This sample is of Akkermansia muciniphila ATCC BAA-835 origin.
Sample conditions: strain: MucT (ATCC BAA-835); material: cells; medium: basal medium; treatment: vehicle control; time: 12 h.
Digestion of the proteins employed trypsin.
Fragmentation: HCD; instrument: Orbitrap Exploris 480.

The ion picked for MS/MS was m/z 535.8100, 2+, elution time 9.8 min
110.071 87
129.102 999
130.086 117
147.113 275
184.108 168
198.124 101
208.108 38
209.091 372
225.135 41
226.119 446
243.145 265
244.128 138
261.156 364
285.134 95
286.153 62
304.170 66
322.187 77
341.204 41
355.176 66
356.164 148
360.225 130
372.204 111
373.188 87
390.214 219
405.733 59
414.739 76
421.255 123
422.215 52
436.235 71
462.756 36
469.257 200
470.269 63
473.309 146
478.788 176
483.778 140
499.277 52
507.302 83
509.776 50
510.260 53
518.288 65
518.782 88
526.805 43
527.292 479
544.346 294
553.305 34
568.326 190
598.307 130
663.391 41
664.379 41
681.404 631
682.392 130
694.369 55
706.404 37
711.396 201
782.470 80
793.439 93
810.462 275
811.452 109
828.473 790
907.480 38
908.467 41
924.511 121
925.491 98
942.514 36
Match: NKFHALVNK
Conf.: very strong, 99%
Modifications: none | Calculated mass: 1069.6033 Da | Bond coverage: 8 of 8 | From protein: Tetratricopeptide repeat protein (Amuc_0543, B2UP11) | Location: 97-105 | Species: Akkermansia muciniphila | Precursor neutral mass: 1069.605 Da | Order not shown by the fragments: none
Fragment assignments:
m/z 110.071: H immonium
m/z 129.102: y_1-H2O
m/z 130.086: y_1-NH3
m/z 147.113: y_1
m/z 225.135: b_2-H2O
m/z 226.119: b_2-NH3
m/z 243.145: b_2
m/z 244.128: y_2-NH3
m/z 261.156: y_2
m/z 285.134: int FH
m/z 322.187: int HAL
m/z 341.204: y_6^2+
m/z 360.225: y_3
m/z 372.204: b_3-H2O
m/z 373.188: b_3-NH3
m/z 390.214: b_3
m/z 405.733: b_7^2+
m/z 414.739: y_7^2+
m/z 421.255: int HALV
m/z 462.756: b_8^2+
m/z 469.257: int FHAL
m/z 470.269: y_8-NH3^2+
m/z 473.309: y_4
m/z 478.788: y_8^2+
m/z 526.805: parent-H2O^2+
m/z 527.292: parent-NH3^2+
m/z 544.346: y_5
m/z 598.307: b_5
m/z 664.379: y_6-NH3
m/z 681.404: y_6
m/z 694.369: b_6-NH3
m/z 711.396: b_6
m/z 782.470: a_7
m/z 793.439: b_7-NH3
m/z 810.462: b_7
m/z 811.452: y_7-NH3
m/z 828.473: y_7
m/z 907.480: b_8-NH3
m/z 924.511: b_8